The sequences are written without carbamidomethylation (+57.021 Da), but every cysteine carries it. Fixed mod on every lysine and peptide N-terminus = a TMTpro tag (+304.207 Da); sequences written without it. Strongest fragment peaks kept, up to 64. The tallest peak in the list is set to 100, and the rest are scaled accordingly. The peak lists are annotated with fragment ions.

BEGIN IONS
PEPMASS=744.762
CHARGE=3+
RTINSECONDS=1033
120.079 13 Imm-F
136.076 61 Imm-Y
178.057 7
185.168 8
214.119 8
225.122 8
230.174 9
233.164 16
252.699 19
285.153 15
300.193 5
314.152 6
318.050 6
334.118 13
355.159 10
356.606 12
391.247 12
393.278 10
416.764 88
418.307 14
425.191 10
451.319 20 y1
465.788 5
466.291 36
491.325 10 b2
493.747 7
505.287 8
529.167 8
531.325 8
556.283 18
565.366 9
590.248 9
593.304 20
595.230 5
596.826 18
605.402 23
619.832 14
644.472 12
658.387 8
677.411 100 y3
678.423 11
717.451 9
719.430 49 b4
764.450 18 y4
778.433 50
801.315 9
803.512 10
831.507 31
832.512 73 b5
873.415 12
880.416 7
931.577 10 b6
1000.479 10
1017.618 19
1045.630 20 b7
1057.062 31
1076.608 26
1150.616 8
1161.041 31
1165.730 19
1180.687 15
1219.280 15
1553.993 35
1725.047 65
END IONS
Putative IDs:
#1 SVLDLVNYFLSPEK (confident, 99%)
PTMs: only the fixed ones | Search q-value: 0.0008 | Protein match: Ubiquitin carboxyl-terminal hydrolase 35 (USP35, Q9P2H5) | Protein positions: 760-773 | Taxon: Homo sapiens | Observed mass: 2231.264 Da

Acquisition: This one is from Homo sapiens. Recorded for this sample: run type: fraction series; material: spinal cord tissue; extract: high-pH reversed-phase peptide fraction; fraction: 55. Protein digestion was performed with trypsin. Instrument = Orbitrap Astral; fragmentation = HCD.